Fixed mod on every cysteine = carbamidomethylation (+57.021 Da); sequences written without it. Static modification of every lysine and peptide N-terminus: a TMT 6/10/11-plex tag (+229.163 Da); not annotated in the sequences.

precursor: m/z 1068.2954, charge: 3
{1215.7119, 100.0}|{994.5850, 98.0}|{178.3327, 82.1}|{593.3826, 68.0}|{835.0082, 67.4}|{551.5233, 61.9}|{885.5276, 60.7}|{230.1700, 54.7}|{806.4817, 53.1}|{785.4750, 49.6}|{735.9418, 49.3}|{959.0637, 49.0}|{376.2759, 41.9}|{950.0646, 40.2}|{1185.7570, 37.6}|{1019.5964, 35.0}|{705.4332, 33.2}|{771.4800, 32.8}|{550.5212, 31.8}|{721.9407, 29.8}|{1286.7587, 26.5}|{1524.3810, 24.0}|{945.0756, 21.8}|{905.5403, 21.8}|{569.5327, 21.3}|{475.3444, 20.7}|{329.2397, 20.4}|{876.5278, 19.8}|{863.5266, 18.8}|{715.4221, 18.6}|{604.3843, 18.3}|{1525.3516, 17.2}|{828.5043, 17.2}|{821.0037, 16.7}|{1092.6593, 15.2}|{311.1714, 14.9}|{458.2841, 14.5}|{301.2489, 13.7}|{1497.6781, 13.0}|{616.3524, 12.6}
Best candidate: VETGVLKPGMVVTFAPVNVTTEVK, very high
Chemical formula: C138[13C]12H251N30[15N]3O40S
Calculated monoisotopic mass: 3201.8655 Da
Precursor error: -0.4 ppm
Intensity explained: 74%
Bond coverage: 19 of 23
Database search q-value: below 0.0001
Labelled peaks:
{1215.7119, 100.0} (y9)|{994.5850, 98.0} (b15++)|{178.3327, 82.1} (?)|{593.3826, 68.0} (b7++)|{835.0082, 67.4} (b12++)|{551.5233, 61.9} (?)|{885.5276, 60.7} (b13++)|{230.1700, 54.7} (cleaved tag)|{806.4817, 53.1} (y5)|{785.4750, 49.6} (b11++)|{735.9418, 49.3} (b10++)|{959.0637, 49.0} (b14++)|{376.2759, 41.9} (y1)|{950.0646, 40.2} (b14-H2O++)|{1185.7570, 37.6} (b7)|{1019.5964, 35.0} (y7)|{705.4332, 33.2} (y4)|{771.4800, 32.8} (?)|{550.5212, 31.8} (?)|{721.9407, 29.8} (?)|{1286.7587, 26.5} (y10)|{1524.3810, 24.0} (?)|{945.0756, 21.8} (?)|{905.5403, 21.8} (y6)|{569.5327, 21.3} (?)|{475.3444, 20.7} (y2)|{329.2397, 20.4} (b1)|{876.5278, 19.8} (b13-H2O++)|{863.5266, 18.8} (?)|{715.4221, 18.6} (b5)|{604.3843, 18.3} (y3)|{1525.3516, 17.2} (?)|{828.5043, 17.2} (b6)|{821.0037, 16.7} (?)|{1092.6593, 15.2} (b17++)|{311.1714, 14.9} (PVN internal)|{458.2841, 14.5} (b2)|{301.2489, 13.7} (a1)|{1497.6781, 13.0} (?)|{616.3524, 12.6} (b4)

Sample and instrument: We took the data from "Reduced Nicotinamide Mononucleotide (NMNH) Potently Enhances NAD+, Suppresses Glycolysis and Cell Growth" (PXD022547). Sample species: Homo sapiens. Experimental condition: material: cultured cells. The sample was digested using trypsin. Instrument: Orbitrap Fusion Lumos; fragmentation: HCD.